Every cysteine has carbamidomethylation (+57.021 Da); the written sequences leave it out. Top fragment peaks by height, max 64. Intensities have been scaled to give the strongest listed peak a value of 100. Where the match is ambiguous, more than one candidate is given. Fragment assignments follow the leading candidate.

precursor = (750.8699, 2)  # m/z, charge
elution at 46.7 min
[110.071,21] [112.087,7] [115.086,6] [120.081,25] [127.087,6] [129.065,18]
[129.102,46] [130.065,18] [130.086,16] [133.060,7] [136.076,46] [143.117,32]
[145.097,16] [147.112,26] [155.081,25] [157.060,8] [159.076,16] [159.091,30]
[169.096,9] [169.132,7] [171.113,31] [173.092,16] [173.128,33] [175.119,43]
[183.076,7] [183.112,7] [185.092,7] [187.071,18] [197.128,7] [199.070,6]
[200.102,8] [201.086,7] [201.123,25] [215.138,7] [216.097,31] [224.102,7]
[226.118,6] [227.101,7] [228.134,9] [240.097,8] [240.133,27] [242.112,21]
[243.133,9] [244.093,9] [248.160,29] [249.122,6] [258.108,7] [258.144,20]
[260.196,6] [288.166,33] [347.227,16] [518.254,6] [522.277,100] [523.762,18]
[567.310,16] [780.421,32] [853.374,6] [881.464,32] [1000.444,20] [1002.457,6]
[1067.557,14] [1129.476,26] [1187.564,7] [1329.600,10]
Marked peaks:
  147.112 y1+
  248.160 y2+
  347.227 y3+
  567.310 y5+
  780.421 y8+
  881.464 y9+
  1067.557 y10+
  173.092 b2+
  129.102 y1-H2O+
  130.086 y1-NH3+
  155.081 b2-H2O+
  242.112 b3-H2O+
  145.097 a2+
  216.097 int TGG
  136.076 immonium Y
  159.091 immonium W
Putative peptide: ATSSSWTGGVGYVTK (almost certain)
Elemental formula: C66H101N17O23; Mass error: -0.3 ppm; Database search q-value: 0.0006; Source protein: cytochrome-b5 reductase (PANT1444_LOCUS10123, A0A7S0EMP4); Location: 241-255; Precursor neutral mass: 1499.725 Da

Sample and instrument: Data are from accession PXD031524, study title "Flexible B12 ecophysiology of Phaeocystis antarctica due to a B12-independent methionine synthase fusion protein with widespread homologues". The sample was prepared from Phaeocystis antarctica. Enzyme used for proteolysis: trypsin. Note that the instrument was Q Exactive.